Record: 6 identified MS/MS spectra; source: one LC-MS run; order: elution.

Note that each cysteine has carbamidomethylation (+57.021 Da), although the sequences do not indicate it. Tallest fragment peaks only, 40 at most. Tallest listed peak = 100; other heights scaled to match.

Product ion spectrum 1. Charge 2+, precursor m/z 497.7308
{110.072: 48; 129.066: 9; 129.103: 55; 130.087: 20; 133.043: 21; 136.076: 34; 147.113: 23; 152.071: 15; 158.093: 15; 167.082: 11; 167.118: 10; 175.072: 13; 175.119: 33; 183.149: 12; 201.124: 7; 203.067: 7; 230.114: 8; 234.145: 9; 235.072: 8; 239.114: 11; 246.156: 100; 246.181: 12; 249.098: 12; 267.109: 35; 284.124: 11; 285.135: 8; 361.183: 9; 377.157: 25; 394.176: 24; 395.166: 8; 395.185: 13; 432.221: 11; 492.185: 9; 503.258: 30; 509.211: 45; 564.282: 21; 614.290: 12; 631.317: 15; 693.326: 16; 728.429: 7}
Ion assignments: y1+ at 147.113, y2+ at 234.145, y3+ at 394.176, y5+ at 564.282, y6+ at 693.326, b2+ at 203.067, y1-H2O+ at 129.103, y1-NH3+ at 130.087, b3-H2O+ at 284.124, a2+ at 175.072, imm(C(cam)) at 133.043
Proposed peptide: DSVEGICSK
Conf.: 99%
Could also be: none in contention
Calculated mass: 993.4437 Da
Share of listed intensity explained: 28%
Precursor neutral mass: 993.447 Da
Residues the ladder does not order: D1-S2, G5-I6

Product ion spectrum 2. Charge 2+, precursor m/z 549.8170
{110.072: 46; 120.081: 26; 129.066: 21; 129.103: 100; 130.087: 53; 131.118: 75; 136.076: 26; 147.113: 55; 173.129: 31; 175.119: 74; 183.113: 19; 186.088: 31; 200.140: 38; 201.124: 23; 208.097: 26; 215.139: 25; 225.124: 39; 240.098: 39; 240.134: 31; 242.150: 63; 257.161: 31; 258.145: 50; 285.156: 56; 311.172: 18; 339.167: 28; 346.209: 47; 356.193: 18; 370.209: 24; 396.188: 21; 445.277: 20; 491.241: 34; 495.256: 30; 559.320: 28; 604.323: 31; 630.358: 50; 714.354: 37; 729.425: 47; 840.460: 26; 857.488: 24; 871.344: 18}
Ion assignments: y1+ at 147.113, y3+ at 346.209, y4+ at 445.277, y5+ at 559.320, y6+ at 630.358, y7+ at 729.425, y8+ at 857.488, b2+ at 242.150, b3+ at 370.209, y1-H2O+ at 129.103, y1-NH3+ at 130.087, y2-H2O+ at 257.161, y2-NH3+ at 258.145, y8-NH3+ at 840.460, b2-NH3+ at 225.124, internal VAN at 285.156, internal QQV at 356.193
Proposed peptide: IQQVANVAQK
Conf.: 99%
Could also be: none in contention
Calculated mass: 1097.6193 Da
Share of listed intensity explained: 49%
Precursor neutral mass: 1097.619 Da
Residues the ladder does not order: I1-Q2, A8-Q9

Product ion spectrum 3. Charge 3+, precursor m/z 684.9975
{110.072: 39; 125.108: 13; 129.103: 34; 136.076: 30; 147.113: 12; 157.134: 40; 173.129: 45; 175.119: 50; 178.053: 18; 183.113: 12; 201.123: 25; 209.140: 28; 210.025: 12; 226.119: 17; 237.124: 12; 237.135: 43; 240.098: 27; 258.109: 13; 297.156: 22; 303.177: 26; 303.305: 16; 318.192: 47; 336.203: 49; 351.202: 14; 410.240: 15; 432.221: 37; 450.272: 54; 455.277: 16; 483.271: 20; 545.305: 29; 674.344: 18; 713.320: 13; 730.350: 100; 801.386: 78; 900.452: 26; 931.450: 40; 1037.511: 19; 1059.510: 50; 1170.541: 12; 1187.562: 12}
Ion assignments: y1+ at 175.119, y3+ at 432.221, y7+ at 730.350, y8+ at 801.386, y9+ at 900.452, y10+ at 1037.511, b2+ at 201.123, y7-NH3+ at 713.320, b2-H2O+ at 183.113, b4-H2O+ at 297.156, a2+ at 173.129, internal APG at 226.119, imm(H) at 110.072
Proposed peptide: LSGGSGSDLQNHVAPGSGQER
Conf.: 90%
Could also be: none in contention
Calculated mass: 2051.9621 Da
Share of listed intensity explained: 41%
Precursor neutral mass: 2051.971 Da
Residues the ladder does not order: L1-S2, G3-N11, P15-G18, Q19-E20

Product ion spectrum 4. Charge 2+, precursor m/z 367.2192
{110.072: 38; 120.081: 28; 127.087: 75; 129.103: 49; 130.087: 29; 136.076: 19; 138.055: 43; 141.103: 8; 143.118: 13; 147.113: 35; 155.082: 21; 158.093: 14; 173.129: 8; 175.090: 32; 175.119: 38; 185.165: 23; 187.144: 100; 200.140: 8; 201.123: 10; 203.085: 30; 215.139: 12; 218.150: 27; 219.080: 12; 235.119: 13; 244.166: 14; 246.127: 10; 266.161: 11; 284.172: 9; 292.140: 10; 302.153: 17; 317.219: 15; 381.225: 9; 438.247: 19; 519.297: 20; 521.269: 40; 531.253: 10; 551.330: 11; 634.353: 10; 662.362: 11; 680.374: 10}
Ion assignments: y1+ at 147.113, y2+ at 218.150, y3+ at 317.219, y5+ at 519.297, b2+ at 215.139, y1-H2O+ at 129.103, y1-NH3+ at 130.087, y2-H2O+ at 200.140, y2-NH3+ at 201.123, a2+ at 187.144, internal AMV at 302.153
Proposed peptide: TLAMVAK
Conf.: 95%
Could also be: none in contention
Calculated mass: 732.4204 Da
Share of listed intensity explained: 35%
Precursor neutral mass: 732.424 Da
Residues the ladder does not order: T1-L2, A3-M4
Likely interfering peptide: AMAM(ox)ELGPHK (3+), giving b2+ at 203.085, y2+ at 284.172, y3+ at 381.225, y4+ at 438.247, y5+ at 551.330, y6+ at 680.374

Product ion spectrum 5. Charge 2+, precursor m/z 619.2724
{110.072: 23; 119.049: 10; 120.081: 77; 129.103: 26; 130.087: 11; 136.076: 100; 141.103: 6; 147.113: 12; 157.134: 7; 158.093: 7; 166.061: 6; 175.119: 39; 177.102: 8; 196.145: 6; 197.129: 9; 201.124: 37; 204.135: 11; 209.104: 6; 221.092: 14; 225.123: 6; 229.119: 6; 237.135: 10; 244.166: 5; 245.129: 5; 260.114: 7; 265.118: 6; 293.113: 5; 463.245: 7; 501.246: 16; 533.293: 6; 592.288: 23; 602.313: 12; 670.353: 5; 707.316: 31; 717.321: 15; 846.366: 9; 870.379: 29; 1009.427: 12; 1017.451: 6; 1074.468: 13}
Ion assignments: y1+ at 175.119, y3+ at 501.246, y5+ at 717.321, y6+ at 846.366, y7+ at 1009.427, b2+ at 229.119, y1-NH3+ at 158.093, a2+ at 201.124, imm(Y) at 136.076
Proposed peptide: DIYETDYYR
Conf.: 99%
Could also be: none in contention
Calculated mass: 1236.5299 Da
Share of listed intensity explained: 37%
Precursor neutral mass: 1236.530 Da
Residues the ladder does not order: D1-I2, T5-D6

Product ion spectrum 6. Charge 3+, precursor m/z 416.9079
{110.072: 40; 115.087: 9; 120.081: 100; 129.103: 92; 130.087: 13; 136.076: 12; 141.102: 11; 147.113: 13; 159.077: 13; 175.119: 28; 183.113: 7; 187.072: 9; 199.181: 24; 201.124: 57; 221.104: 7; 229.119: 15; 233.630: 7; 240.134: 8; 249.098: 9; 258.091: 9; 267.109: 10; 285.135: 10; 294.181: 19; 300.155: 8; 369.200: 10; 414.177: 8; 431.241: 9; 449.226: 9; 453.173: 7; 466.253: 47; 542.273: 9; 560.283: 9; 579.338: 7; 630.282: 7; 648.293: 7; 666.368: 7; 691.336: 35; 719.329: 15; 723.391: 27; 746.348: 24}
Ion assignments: y1+ at 175.119, y3+ at 369.200, y4+ at 466.253, y4++ at 233.630, y5+ at 579.338, y6+ at 666.368, y7+ at 723.391, y4-NH3+ at 449.226, a2+ at 199.181, internal LDA at 300.155, imm(H) at 110.072
Proposed peptide: LLDALGSLPGHR
Conf.: 99%
Could also be: none in contention
Calculated mass: 1247.6986 Da
Share of listed intensity explained: 28%
Precursor neutral mass: 1247.702 Da
Residues the ladder does not order: L1-L5, G10-H11

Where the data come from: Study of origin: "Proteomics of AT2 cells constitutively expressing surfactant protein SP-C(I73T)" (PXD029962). The analysed material came from Mus musculus. Recorded for this sample: strain: C57BL/6J; material: isolated lung alveolar type 2 cells; genotype: Sftpc I73T knock-in (I73T/CreERT). Peptides were generated by digestion with trypsin. The spectra come from Q Exactive HF, and fragmentation was by HCD.